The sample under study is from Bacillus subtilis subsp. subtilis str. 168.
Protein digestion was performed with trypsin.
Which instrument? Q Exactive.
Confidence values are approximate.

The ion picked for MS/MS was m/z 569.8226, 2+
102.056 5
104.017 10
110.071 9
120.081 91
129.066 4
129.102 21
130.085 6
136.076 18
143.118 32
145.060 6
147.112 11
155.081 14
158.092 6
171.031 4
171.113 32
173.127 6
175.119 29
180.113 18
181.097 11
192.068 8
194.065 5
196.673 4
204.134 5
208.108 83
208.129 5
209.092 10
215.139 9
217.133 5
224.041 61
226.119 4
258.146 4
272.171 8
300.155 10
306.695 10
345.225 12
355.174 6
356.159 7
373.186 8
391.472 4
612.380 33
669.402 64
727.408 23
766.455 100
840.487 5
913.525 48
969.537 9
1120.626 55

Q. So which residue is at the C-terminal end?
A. Residue: arginine (R).

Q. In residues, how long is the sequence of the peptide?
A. Number of residues: 11.

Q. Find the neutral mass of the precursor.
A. Taking the proton mass 1.00728 off the m/z and then multiplying by 2 gives 1137.631 Da.

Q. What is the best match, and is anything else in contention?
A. QPFPGPGLGIR
Match confidence: near certain, 99%

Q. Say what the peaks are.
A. 120.081 imm F, 143.118 int GL-28, 155.081 int PG, 158.092 y_1-17, 171.113 int GL, 175.119 y_1, 208.108 b_2-18, 209.092 b_2-17, 226.119 b_2, 306.695 y_6^2+, 345.225 y_3, 355.174 b_3-18, 356.159 b_3-17, 373.186 b_3, 612.380 y_6, 669.402 y_7, 766.455 y_8, 913.525 y_9

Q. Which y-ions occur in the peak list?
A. y1, y3, y6, y7, y8 and y9.